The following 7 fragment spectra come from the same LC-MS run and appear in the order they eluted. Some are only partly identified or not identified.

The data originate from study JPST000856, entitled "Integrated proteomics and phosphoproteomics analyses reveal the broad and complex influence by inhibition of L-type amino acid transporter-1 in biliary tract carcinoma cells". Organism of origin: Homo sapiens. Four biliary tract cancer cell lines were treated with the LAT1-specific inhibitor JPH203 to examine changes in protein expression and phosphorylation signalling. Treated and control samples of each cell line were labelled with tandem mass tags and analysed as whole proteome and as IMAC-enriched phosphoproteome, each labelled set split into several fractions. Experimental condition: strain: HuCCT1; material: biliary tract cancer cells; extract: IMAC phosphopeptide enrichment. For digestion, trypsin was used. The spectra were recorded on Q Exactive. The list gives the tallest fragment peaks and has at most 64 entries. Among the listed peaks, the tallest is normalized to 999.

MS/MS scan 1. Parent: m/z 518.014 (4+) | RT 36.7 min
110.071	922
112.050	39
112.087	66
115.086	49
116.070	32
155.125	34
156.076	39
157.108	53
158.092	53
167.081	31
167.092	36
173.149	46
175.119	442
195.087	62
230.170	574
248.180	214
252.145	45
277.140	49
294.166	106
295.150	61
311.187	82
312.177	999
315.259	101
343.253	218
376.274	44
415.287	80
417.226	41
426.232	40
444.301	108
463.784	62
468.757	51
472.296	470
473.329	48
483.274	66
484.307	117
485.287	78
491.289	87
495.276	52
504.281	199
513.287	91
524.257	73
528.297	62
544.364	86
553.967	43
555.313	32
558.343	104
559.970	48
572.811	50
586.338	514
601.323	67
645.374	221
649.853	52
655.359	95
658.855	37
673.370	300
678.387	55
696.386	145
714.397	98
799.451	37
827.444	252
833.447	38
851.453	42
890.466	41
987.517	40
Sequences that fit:
- (+229.16)-LENSPGHGK(+229.16)S(+79.97)PDHR 99%
Molecular formula: C79[13C]8H140N25[15N]2O29P
Annotation: 175.119 (y1+); 312.177 (y2+); 524.257 (y4+); 343.253 (b1+); 472.296 (b2+); 586.338 (b3+); 673.370 (b4+); 827.444 (b6+); 157.108 (y1-H2O+); 158.092 (y1-NH3+); 294.166 (y2-H2O+); 295.150 (y2-NH3+); 504.281 (y7-H3PO4++); 572.811 (y8-H3PO4++); 601.323 (y9-H3PO4++); 649.853 (y10-H3PO4++); 655.359 (b4-H2O+); 315.259 (a1+); 444.301 (a2+); 558.343 (a3+); 645.374 (a4+); 799.451 (a6+); 167.092 (GH-CO internal); 195.087 (GH internal); 415.287 (GK(+229.16) internal); 110.071 (H immonium); 112.087 (R-NH3 immonium); 230.170 (whole tag)

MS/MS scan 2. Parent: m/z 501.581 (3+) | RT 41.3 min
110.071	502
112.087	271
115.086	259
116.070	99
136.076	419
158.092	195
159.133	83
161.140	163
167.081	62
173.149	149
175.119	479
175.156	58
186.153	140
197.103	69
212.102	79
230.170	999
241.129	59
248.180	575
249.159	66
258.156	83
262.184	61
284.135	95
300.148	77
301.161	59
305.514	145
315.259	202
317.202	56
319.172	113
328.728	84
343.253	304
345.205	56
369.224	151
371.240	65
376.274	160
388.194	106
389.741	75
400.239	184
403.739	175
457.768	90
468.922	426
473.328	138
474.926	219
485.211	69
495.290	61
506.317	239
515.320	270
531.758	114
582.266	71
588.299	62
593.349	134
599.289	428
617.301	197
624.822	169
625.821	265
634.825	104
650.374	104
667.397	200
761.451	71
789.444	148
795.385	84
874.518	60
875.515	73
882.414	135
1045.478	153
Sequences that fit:
- (+229.16)-LYSGRPNS(+79.97)GSR 65%
- (+229.16)-LYSGRPNSGS(+79.97)R 30%
Annotation for the leading candidate: 175.119 (y1+); 319.172 (y3+); 343.253 (b1+); 506.317 (b2+); 593.349 (b3+); 650.374 (b4+); 403.739 (b5++); 158.092 (y1-NH3+); 301.161 (y3-H2O+); 388.194 (y4-H3PO4+); 599.289 (y6-H3PO4+); 300.148 (y6-H3PO4++); 531.758 (y10-H3PO4++); 789.444 (b5-NH3+); 315.259 (a1+); 468.922 (precursor-H3PO4+++); 112.087 (R-NH3 immonium); 136.076 (Y immonium); 230.170 (whole tag)

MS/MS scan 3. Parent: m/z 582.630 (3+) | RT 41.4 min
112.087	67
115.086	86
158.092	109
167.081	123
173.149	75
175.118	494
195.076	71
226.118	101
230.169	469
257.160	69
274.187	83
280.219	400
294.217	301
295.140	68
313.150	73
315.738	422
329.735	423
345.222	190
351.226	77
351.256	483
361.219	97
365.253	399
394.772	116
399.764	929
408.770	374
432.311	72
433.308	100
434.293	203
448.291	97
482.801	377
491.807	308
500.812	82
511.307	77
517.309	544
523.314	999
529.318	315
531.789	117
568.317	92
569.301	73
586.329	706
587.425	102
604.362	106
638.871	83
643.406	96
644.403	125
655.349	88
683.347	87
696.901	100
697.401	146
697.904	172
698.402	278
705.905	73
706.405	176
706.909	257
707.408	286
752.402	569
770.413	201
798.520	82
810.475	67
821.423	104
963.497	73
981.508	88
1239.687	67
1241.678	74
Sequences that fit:
- (+229.16)-K(+229.16)AAS(+79.97)PS(+79.97)PQSVR 99%
Molecular formula: C63[13C]8H124N18[15N]2O26P2
Annotation: 175.118 (y1+); 274.187 (y2+); 361.219 (y3+); 586.329 (y5+); 587.425 (b1+); 294.217 (b1++); 329.735 (b2++); 365.253 (b3++); 158.092 (y1-NH3+); 257.160 (y2-NH3+); 568.317 (y5-H2O+); 569.301 (y5-NH3+); 655.349 (y6-H3PO4+); 752.402 (y7-H3PO4+); 798.520 (b4-H3PO4+); 399.764 (b4-H3PO4++); 448.291 (b5-H3PO4++); 531.789 (b6-H3PO4++); 295.140 (PQS-H2O internal); 313.150 (PQS internal); 112.087 (R-NH3 immonium); 230.169 (whole tag)

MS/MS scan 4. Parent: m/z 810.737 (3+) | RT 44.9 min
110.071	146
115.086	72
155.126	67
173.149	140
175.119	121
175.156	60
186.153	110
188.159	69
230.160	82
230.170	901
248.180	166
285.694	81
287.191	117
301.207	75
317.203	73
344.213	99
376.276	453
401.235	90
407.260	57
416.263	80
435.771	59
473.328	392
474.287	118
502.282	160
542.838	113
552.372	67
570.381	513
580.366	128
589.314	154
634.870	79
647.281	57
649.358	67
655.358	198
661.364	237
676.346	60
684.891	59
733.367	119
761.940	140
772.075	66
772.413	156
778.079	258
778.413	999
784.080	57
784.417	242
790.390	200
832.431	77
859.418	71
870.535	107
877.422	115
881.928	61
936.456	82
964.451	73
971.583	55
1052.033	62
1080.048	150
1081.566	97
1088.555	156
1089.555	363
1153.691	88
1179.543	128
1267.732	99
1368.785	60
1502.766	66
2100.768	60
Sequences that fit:
- (+229.16)-GGGTSSGGSSTNS(+79.97)LTGSRPPK(+229.16) 95%
Molecular formula: C90[13C]8H167N28[15N]2O39P
Annotation: 376.276 (y1+); 473.328 (y2+); 570.381 (y3+); 285.694 (y3++); 407.260 (y5++); 870.535 (y6+); 435.771 (y6++); 971.583 (y7+); 542.838 (y8++); 287.191 (b1+); 344.213 (b2+); 401.235 (b3+); 502.282 (b4+); 589.314 (b5+); 676.346 (b6+); 733.367 (b7+); 790.390 (b8+); 877.422 (b9+); 964.451 (b10+); 1179.543 (b12+); 552.372 (y3-H2O+); 1153.691 (y9-H3PO4+); 1267.732 (y10-H3PO4+); 1368.785 (y11-H3PO4+); 684.891 (y11-H3PO4++); 859.418 (b9-H2O+); 881.928 (b18-H3PO4++); 474.287 (a4+); 936.456 (a10+); 778.079 (precursor-H3PO4+++); 230.170 (whole tag)

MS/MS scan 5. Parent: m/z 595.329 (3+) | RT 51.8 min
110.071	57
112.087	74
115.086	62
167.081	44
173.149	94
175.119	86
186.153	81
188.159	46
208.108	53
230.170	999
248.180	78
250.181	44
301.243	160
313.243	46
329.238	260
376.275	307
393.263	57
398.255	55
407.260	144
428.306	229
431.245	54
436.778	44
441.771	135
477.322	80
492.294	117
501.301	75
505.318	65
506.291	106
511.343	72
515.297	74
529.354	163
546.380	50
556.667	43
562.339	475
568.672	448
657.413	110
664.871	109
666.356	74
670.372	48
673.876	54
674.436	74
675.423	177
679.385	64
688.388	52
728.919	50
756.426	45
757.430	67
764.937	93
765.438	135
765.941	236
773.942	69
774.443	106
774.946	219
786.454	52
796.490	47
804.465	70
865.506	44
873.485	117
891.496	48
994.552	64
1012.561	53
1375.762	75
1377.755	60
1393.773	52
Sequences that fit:
- (+229.16)-VVTQRS(+79.97)EIGEK(+229.16) 99%
Molecular formula: C68[13C]8H133N18[15N]2O26P
Annotation: 376.275 (y1+); 505.318 (y2+); 562.339 (y3+); 675.423 (y4+); 804.465 (y5+); 329.238 (b1+); 428.306 (b2+); 529.354 (b3+); 657.413 (b4+); 407.260 (b5++); 786.454 (y5-H2O+); 873.485 (y6-H3PO4+); 515.297 (y7-H3PO4++); 679.385 (y10-H3PO4++); 511.343 (b3-H2O+); 796.490 (b5-NH3+); 398.255 (b5-H2O++); 441.771 (b6-H3PO4++); 506.291 (b7-H3PO4++); 301.243 (a1+); 112.087 (R-NH3 immonium); 230.170 (whole tag)

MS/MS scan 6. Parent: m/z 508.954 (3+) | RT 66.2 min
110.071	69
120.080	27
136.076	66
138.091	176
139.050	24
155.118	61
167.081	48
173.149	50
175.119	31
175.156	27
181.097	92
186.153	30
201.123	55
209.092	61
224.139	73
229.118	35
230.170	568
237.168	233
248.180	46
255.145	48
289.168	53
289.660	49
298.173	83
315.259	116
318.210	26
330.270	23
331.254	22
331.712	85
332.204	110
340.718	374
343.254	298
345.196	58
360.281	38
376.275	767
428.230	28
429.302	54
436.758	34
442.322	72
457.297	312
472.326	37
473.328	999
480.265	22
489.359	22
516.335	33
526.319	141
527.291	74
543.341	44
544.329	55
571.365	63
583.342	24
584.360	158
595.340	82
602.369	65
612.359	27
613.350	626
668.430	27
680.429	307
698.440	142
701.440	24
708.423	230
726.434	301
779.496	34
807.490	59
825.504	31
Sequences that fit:
- (+229.16)-LNSS(+79.97)IVEPK(+229.16) 90%
- (+229.16)-LNS(+79.97)SIVEPK(+229.16) 10%
Molecular formula: C59[13C]8H116N13[15N]2O22P
Annotation for the leading candidate: 376.275 (y1+); 473.328 (y2+); 237.168 (y2++); 602.369 (y3+); 701.440 (y4+); 343.254 (b1+); 457.297 (b2+); 544.329 (b3+); 584.360 (y3-H2O+); 526.319 (b3-H2O+); 613.350 (b4-H3PO4+); 726.434 (b5-H3PO4+); 825.504 (b6-H3PO4+); 315.259 (a1+); 429.302 (a2+); 516.335 (a3+); 201.123 (VE-CO internal); 229.118 (VE internal); 230.170 (whole tag)

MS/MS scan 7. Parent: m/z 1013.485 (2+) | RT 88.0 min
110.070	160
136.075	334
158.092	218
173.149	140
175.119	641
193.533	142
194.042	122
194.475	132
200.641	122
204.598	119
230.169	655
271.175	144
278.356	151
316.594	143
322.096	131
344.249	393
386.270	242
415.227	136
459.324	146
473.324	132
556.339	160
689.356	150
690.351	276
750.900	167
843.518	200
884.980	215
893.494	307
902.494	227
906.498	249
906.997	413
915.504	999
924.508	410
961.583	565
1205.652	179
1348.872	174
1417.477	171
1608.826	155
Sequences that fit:
- (+229.16)-RTS(+79.97)S(+79.97)EDNLYLAVLR 65%
- (+229.16)-RT(+79.97)SS(+79.97)EDNLYLAVLR 20%
Annotation for the leading candidate: 175.119 (y1+); 961.583 (y8+); 1205.652 (y10+); 386.270 (b1+); 158.092 (y1-NH3+); 271.175 (y2-NH3+); 556.339 (b3-H3PO4+); 459.324 (a2+); 136.075 (Y immonium); 230.169 (whole tag)